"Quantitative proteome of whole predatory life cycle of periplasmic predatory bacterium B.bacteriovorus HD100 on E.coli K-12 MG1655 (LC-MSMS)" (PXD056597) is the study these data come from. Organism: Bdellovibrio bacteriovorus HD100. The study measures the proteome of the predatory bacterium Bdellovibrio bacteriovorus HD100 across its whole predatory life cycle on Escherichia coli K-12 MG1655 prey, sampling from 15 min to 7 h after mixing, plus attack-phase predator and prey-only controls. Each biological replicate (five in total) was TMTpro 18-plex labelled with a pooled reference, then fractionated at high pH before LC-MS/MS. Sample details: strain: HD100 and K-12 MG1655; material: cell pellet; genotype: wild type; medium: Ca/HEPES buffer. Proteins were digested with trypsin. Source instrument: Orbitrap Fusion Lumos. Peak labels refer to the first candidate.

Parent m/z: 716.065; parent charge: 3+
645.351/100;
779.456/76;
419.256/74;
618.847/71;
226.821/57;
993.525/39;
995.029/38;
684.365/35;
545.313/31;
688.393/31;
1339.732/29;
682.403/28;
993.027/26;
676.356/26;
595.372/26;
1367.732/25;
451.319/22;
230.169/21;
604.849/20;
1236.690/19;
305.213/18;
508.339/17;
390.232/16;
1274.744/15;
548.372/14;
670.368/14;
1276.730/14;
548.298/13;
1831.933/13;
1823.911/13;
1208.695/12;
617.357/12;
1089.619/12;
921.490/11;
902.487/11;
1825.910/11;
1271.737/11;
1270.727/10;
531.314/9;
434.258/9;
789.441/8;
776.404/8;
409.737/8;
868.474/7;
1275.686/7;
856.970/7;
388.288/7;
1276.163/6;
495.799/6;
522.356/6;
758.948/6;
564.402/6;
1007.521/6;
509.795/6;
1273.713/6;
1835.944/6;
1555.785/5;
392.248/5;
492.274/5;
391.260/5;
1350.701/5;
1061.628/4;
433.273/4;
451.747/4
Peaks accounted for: tag ion 305.21, y5++ 390.23, b4++ 409.74, b1 434.26, y1 451.32, b5-NH3++ 451.75, y2 508.34, b6++ 509.80, b7++ 545.31, y3 595.37, b8++ 618.85, y4 682.40, b9++ 684.37, b11++ 776.40, y5 779.46, y13++ 856.97, b5-NH3 902.49, a7 1061.63, b7 1089.62, a8 1208.70, b8 1236.69, a9 1339.73, b9-NH3 1350.70, b9 1367.73
Sequence: [+304.2071]-ELRDTVAFMPSSGK[+304.2071]
Estimated probability: 99%
Modified residues: a TMTpro tag on the N-terminus and a TMTpro tag on K14 | Formula: C82[13C]14H158N20[15N]4O28S | Theoretical neutral mass: 2145.1749 Da | Share of listed intensity explained: 42% | Source protein: DNA polymerase III subunit gamma/tau (dnaX, Q6MH32) | Location: 122-135 | Neutral mass: 2145.173 Da | Order taken from the database: L2-D4, T5-V6